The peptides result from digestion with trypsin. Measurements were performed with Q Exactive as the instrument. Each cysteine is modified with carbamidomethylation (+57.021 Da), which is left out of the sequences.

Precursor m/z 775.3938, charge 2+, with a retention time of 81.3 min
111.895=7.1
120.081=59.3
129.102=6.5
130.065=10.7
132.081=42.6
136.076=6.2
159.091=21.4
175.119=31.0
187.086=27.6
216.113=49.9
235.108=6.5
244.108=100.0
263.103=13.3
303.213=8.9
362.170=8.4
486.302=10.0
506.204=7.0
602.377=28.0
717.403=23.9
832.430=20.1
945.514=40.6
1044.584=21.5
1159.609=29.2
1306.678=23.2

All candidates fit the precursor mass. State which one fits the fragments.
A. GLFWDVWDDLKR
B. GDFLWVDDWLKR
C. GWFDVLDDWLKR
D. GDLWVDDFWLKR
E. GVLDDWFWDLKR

C fits best. Match counts for b and y ions: 3 for A, 5 for B, 11 for C, 3 for D and 3 for E.

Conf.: 99%
Annotated peaks: 175.119 y1; 303.213 y2; 602.377 y4; 717.403 y5; 832.430 y6; 945.514 y7; 1044.584 y8; 1159.609 y9; 1306.678 y10; 244.108 b2; 506.204 b4; 216.113 a2; 235.108 int. FD-CO; 263.103 int. FD; 362.170 int. FDV; 120.081 imm. F; 159.091 imm. W